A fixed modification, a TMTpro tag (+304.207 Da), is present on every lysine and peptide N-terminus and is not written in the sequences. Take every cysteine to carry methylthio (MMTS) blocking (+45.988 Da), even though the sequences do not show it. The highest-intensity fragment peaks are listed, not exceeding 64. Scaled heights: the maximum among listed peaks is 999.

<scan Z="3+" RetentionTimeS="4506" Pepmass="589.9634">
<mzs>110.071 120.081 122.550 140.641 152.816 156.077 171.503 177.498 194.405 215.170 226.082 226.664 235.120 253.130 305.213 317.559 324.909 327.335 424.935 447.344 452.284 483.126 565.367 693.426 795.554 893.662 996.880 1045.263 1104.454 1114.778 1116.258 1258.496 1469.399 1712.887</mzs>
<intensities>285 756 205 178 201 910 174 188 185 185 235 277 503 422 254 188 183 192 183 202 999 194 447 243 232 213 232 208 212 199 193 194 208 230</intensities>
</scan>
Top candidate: FIQENIFGICPH
Assignment confidence: 70%
Precursor neutral mass: 1766.868 Da
Assigned peaks: H immonium at 110.071, F immonium at 120.081, y1 at 156.077, y2-H2O at 235.120, y2 at 253.130, tag ion at 305.213, b1 at 452.284, b2 at 565.367, b3 at 693.426

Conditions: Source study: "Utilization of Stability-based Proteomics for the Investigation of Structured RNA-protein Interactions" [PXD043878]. This sample is of Homo sapiens origin. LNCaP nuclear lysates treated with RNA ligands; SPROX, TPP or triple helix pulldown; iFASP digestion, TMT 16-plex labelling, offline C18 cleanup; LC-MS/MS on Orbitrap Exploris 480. Recorded for this sample: strain: LNCaP; material: nuclear lysate. Proteins were cut into peptides with trypsin. Fragmentation: HCD; instrument: Orbitrap Exploris 480.